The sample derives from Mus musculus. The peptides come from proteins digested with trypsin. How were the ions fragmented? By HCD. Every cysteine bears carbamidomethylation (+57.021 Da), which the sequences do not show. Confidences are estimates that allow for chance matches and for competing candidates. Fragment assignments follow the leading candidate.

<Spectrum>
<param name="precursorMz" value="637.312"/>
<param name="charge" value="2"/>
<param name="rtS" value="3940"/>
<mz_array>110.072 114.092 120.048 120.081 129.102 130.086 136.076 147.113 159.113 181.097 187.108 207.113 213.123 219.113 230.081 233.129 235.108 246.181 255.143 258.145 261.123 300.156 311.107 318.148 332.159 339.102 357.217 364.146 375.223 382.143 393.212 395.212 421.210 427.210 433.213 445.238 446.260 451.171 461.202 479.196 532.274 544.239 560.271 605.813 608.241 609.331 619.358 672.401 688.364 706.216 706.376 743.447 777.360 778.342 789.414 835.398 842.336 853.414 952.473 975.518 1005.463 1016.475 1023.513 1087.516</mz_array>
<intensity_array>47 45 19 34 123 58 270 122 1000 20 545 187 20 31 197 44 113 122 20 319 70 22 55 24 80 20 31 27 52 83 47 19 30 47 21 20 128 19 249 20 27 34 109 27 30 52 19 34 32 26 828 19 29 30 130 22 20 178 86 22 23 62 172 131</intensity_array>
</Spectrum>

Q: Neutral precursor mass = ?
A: The calculation (m/z − 1.00728) × 2 returns 1272.609 Da.

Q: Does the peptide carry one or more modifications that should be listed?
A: Modified: yes (oxidation on M5).

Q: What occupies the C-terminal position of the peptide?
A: K = lysine.

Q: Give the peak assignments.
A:
m/z 147.113: y1 +K
m/z 246.181: y2 +V
m/z 375.223: y3 +E
m/z 446.260: y4 +A
m/z 706.376: y6 +PY
m/z 853.414: y7 +M(ox)
m/z 427.210: y7^2
m/z 1016.475: y8 +Y
m/z 1087.516: y9 +A
m/z 187.108: b2 +SV
m/z 258.145: b3 +A
m/z 421.210: b4 +Y
m/z 129.102: y1-18
m/z 130.086: y1-17
m/z 357.217: y3-18
m/z 688.364: y6-18
m/z 789.414: y7-64
m/z 835.398: y7-18
m/z 395.212: y7-64^2
m/z 952.473: y8-64
m/z 1023.513: y9-64
m/z 159.113: a2
m/z 393.212: a4
m/z 207.113: int AY-28
m/z 233.129: int PY-28
m/z 235.108: int AY
m/z 261.123: int PY
m/z 300.156: int AEV
m/z 311.107: int YM(ox)
m/z 332.159: int PYA
m/z 382.143: int AYM(ox)
m/z 461.202: int PYAE
m/z 479.196: int AYM(ox)P
m/z 560.271: int PYAEV
m/z 136.076: immonium Y

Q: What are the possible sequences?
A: SVAYM(ox)PYAEVK
Reliability: high, 99%
Competing matches: n/a

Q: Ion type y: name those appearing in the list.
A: y1, y2, y3, y4, y6, y7, y8 and y9.